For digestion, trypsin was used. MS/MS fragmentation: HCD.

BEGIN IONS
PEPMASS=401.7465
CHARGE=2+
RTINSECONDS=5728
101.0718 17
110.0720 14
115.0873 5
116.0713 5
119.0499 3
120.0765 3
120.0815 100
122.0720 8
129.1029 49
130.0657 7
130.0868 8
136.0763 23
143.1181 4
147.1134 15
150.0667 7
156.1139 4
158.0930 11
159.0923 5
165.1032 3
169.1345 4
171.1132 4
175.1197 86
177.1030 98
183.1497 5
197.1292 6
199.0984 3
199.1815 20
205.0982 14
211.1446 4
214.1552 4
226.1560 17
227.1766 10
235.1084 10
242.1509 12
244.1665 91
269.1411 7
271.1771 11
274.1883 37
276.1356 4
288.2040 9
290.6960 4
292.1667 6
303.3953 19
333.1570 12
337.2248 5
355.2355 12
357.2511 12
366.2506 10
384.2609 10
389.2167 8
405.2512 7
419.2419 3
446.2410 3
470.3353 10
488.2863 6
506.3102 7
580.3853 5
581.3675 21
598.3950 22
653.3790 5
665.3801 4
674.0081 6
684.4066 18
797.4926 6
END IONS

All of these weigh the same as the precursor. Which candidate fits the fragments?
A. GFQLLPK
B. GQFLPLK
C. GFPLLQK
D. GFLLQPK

Answer: A (GFQLLPK).

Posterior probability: 0.98
Interpreted peaks:
101.0718 imm(Q)
120.0815 imm(F)
129.1029 y1-H2O+
130.0868 y1-NH3+
147.1134 y1+
177.1030 a2+
183.1497 internal LP-CO
199.1815 internal LL-CO
205.0982 b2+
211.1446 internal LP
214.1552 internal QL-CO
226.1560 y2-H2O+
227.1766 internal LL
242.1509 internal QL
244.1665 y2+
276.1356 internal FQ
333.1570 b3+
355.2355 internal QLL
357.2511 y3+
389.2167 internal FQL
446.2410 b4+
470.3353 y4+
581.3675 y5-NH3+
598.3950 y5+